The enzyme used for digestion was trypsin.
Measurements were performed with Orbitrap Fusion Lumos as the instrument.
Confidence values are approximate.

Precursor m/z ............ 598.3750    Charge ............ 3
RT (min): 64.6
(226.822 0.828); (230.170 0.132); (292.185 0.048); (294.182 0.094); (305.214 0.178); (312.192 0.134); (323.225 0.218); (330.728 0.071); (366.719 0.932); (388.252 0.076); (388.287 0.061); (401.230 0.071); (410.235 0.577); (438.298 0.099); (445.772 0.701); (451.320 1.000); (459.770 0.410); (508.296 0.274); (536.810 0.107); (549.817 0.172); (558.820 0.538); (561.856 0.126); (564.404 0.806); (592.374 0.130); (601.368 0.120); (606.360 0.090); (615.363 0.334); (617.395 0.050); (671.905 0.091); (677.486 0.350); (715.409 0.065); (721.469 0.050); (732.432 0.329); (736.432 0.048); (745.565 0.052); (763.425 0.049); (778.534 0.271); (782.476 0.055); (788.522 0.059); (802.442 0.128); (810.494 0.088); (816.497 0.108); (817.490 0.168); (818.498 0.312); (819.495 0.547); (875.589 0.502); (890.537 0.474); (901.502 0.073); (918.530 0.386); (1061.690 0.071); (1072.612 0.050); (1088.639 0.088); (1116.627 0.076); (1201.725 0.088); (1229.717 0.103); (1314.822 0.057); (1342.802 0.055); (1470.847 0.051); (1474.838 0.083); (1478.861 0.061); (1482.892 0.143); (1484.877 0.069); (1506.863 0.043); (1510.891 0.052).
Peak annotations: 294.182 = int. PTL-H2O, 305.214 = whole tag, 312.192 = int. PTL, 366.719 = b4++, 401.230 = b5-H2O++, 410.235 = b5++, 438.298 = y5++, 451.320 = y1+, 459.770 = b6++, 508.296 = b7++, 549.817 = b8-H2O++, 558.820 = b8++, 564.404 = y2+, 592.374 = prec-H2O+++, 606.360 = b9-H2O++, 615.363 = b9++, 671.905 = b10++, 677.486 = y3+, 715.409 = b4-NH3+, 732.432 = b4+, 778.534 = y4+, 802.442 = b5-NH3+, 875.589 = y5+, 890.537 = a6+, 901.502 = b6-NH3+, 918.530 = b6+, 1061.690 = y7+, 1088.639 = a8+, 1116.627 = b8+, 1201.725 = a9+, 1229.717 = b9+, 1342.802 = b10+
Top hit: [TMTpro]-RGVDSVPTLLK[TMTpro]
Confidence: confident, 99%
Molecular formula: C68[13C]14H143N17[15N]4O22; Calculated monoisotopic mass: 1792.1068 Da; Precursor error: -2.0 ppm; Share of listed intensity explained: 66%; Cleavages seen: 7 of 10; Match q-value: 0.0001